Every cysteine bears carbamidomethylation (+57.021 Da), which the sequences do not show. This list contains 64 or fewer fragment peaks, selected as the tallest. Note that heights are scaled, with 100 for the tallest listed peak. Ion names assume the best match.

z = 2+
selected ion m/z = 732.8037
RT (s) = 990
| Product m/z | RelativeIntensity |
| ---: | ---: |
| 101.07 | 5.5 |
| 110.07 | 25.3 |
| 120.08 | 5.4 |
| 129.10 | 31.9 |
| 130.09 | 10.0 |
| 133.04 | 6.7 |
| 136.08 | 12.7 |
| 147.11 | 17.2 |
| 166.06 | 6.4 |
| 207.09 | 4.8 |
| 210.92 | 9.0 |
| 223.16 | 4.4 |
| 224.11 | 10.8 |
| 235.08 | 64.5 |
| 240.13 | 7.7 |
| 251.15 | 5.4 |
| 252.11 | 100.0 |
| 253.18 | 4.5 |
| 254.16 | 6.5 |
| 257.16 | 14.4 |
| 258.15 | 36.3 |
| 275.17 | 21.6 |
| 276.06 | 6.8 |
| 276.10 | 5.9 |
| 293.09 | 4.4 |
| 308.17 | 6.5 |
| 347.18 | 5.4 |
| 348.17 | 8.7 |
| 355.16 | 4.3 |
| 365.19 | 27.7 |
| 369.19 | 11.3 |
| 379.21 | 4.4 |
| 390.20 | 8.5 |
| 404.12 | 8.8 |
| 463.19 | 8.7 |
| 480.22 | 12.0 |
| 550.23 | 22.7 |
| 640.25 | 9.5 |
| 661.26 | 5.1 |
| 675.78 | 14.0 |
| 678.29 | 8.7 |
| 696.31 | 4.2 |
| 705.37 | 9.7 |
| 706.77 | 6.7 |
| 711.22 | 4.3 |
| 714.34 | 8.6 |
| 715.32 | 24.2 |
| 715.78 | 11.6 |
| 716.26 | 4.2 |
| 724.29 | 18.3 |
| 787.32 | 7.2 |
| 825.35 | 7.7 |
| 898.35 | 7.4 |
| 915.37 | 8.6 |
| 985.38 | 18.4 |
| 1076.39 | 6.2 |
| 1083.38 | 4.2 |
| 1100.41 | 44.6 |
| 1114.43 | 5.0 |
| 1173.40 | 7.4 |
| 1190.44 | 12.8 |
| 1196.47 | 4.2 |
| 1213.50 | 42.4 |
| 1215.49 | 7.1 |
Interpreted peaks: 101.07: immonium Q, 110.07: immonium H, 120.08: immonium F, 129.10: y1-H2O, 130.09: y1-NH3, 133.04: immonium C(cam), 147.11: y1, 223.16: int. HL-CO, 224.11: a2, 235.08: b2-NH3, 251.15: int. HL, 252.11: b2, 257.16: y2-H2O, 258.15: y2-NH3, 275.17: y2, 276.06: int. DC, 347.18: b3-H2O, 348.17: b3-NH3, 365.19: b3, 390.20: y3, 404.12: int. QCD, 463.19: b4-NH3, 480.22: b4, 550.23: y4, 640.25: b5, 661.26: y5-NH3, 675.78: y10^2+, 678.29: y5, 724.29: prec-NH3^2+, 787.32: b6, 825.35: y6, 898.35: b7-NH3, 915.37: b7, 985.38: y7, 1083.38: y8-NH3, 1100.41: y8, 1173.40: b9-NH3, 1190.44: b9, 1196.47: y9-NH3, 1213.50: y9
First choice: NHLDCFQCDQK, 0.99
Modified residues: only the fixed ones
Calculated mass: 1463.5922 Da
Source protein: Uncharacterized protein LOC116303960 (LOC116303960, A0A6P8IT64)
Order taken from the database: none

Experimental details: The biological material was derived from Actinia fragacea. Sample details: extract: SDT buffer protein extract, trypsin digest. The sample was digested using trypsin. The spectra come from Q Exactive HF, and fragmentation was by HCD.